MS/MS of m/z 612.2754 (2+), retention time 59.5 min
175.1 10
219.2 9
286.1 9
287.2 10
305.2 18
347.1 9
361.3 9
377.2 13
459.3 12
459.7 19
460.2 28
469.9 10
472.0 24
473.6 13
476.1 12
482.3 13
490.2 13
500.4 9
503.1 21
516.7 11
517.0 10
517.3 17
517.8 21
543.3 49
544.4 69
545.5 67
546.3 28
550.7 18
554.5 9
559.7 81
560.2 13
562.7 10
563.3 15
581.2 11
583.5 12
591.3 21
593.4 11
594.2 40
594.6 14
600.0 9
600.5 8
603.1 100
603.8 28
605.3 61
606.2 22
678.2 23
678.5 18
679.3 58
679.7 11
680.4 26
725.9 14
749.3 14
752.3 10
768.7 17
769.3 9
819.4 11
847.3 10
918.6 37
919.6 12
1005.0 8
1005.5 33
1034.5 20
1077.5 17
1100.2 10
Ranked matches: {"QFEADSAQQLS": "99%"}
Modifications: none
Molecular formula: C51H78N14O21
Calculated mass: 1222.5466 Da
Precursor mass error: -8.5 ppm
Intensity explained: 19%
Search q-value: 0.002
From protein: RmlD-like substrate binding domain-containing protein (AB1Y20_014353, A0AB34IG50)
Observed mass: 1222.536 Da
What each peak is:
175.1 10 n/a
219.2 9 y2
286.1 9 n/a
287.2 10 n/a
305.2 18 n/a
347.1 9 y3
361.3 9 n/a
377.2 13 a3
459.3 12 b4-NH3
459.7 19 n/a
460.2 28 n/a
469.9 10 n/a
472.0 24 n/a
473.6 13 n/a
476.1 12 b4
482.3 13 n/a
490.2 13 n/a
500.4 9 n/a
503.1 21 n/a
516.7 11 n/a
517.0 10 n/a
517.3 17 n/a
517.8 21 n/a
543.3 49 n/a
544.4 69 n/a
545.5 67 n/a
546.3 28 n/a
550.7 18 n/a
554.5 9 n/a
559.7 81 n/a
560.2 13 n/a
562.7 10 n/a
563.3 15 n/a
581.2 11 n/a
583.5 12 n/a
591.3 21 b5
593.4 11 n/a
594.2 40 n/a
594.6 14 n/a
600.0 9 n/a
600.5 8 n/a
603.1 100 prec-H2O++
603.8 28 n/a
605.3 61 n/a
606.2 22 n/a
678.2 23 b6
678.5 18 n/a
679.3 58 n/a
679.7 11 n/a
680.4 26 n/a
725.9 14 n/a
749.3 14 b7
752.3 10 n/a
768.7 17 n/a
769.3 9 n/a
819.4 11 y8
847.3 10 n/a
918.6 37 n/a
919.6 12 n/a
1005.0 8 n/a
1005.5 33 b9
1034.5 20 n/a
1077.5 17 n/a
1100.2 10 n/a

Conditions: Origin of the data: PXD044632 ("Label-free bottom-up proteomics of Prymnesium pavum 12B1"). The specimen is from Prymnesium parvum. Conditions of this sample: strain: 12B1; material: lyophilized cell pellet; extract: tryptic peptides (urea/SDS lysate). Digestion enzyme: trypsin. Acquisition details: instrument Orbitrap Fusion, fragmentation CID. Fragments were measured at unit resolution, so match them within 0.5 m/z.